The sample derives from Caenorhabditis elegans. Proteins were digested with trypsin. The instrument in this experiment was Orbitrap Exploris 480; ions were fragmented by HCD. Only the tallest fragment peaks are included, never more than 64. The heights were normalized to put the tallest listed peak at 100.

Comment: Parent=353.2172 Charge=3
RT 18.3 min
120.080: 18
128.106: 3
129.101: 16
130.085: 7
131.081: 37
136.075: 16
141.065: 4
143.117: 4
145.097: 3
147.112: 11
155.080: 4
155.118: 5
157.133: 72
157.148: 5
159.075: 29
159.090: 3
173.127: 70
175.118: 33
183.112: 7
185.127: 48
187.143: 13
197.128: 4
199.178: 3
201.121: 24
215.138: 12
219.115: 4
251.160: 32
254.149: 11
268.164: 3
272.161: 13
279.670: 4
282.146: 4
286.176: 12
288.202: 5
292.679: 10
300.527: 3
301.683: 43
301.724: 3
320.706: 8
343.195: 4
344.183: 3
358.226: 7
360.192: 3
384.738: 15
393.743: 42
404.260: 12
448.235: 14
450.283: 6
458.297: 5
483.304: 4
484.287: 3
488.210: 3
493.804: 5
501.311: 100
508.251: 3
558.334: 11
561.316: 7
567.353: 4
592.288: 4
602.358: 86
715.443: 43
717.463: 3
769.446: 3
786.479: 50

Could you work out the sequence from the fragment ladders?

A neutral mass of 1056.630 Da follows from the precursor at m/z 353.2172 with charge 3+.

The y-ion series, read from the C-terminus, with a start of 19.018 (water plus a proton):
y1 175.118: +156.100 = R
y3 404.260: +229.142 = possibly K + T
y4 501.311: +97.051 = P
y5 602.358: +101.047 = T
y6 715.443: +113.085 = L/I
y7 786.479: +71.036 = A
The whole peptide (MH+) lies 271.16 above the last y ion, matching a stretch that the mass alone does not identify

b ladder as read from the N-terminus, with a proton (1.007) as the base:
b2 159.075: +158.068 = possibly A + S, or G + T
b3 272.161: +113.086 = L/I
b4 343.195: +71.034 = A

The steps fix {158.068}LALTP{229.142}R, where a mass stands for residues that they leave open. L is written for L/I.

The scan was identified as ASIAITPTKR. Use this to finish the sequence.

158.068: AS, 158.069 by calculation
229.142: TK, 229.143 by calculation
Calculated mass 1056.629 Da; observed 1056.630 Da.

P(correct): 99%
Assigned peaks:
- 501.311: y4+
- 602.358: y5+
- 157.133: internal IA-CO
- 173.127: internal SI-CO
- 786.479: y7+
- 185.127: internal IA
- 301.683: y5++
- 715.443: y6+
- 393.743: y7++
- 131.081: a2+
- 175.118: y1+
- 251.160: y4++
- 159.075: b2+
- 201.121: internal SI
- 384.738: y7-H2O++
- 272.161: b3+
- 187.143: internal IT-CO
- 215.138: internal IT
- 404.260: y3+
- 286.176: internal AIT
- 254.149: b3-H2O+
- 292.679: y5-H2O++
- 183.112: internal SI-H2O
- 358.226: y6++
- 450.283: y8++
- 493.804: y9++
- 141.065: b2-H2O+
- 343.195: b4+
- 197.128: internal IT-H2O
- 483.304: y4-H2O+
- 484.287: y4-NH3+
- 300.527: y8+++
- 769.446: y7-NH3+
- 268.164: internal AIT-H2O